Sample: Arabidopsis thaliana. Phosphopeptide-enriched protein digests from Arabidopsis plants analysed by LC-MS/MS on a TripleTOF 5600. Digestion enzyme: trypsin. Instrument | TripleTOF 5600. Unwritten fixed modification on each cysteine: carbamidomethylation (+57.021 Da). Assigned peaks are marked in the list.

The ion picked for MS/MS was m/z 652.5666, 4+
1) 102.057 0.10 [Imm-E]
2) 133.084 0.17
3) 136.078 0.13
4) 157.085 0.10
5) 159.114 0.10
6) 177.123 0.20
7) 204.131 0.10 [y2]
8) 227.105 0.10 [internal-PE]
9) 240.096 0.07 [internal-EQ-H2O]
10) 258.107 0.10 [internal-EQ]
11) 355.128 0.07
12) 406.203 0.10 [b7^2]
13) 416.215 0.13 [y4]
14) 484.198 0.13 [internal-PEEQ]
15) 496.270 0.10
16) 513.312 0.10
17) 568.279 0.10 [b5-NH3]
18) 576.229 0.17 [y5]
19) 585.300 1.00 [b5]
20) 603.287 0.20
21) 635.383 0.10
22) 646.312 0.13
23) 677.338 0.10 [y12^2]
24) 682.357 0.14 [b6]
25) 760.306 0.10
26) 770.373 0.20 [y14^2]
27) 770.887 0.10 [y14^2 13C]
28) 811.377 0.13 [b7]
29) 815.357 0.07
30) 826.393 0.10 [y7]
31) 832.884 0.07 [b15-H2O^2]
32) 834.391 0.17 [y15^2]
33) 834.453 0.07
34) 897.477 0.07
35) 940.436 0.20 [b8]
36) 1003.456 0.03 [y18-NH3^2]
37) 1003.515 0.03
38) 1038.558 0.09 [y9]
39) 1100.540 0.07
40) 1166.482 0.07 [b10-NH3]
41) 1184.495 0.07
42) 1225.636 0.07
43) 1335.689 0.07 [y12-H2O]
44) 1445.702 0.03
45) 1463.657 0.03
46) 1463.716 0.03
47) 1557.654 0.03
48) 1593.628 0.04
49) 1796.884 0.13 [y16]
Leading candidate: RIAEDPEEQDAESVLVLHCPDGK (99%)
Modifications: only the fixed ones
Calculated mass: 2606.2282 Da
Error: +3.5 ppm
Intensity explained: 64%
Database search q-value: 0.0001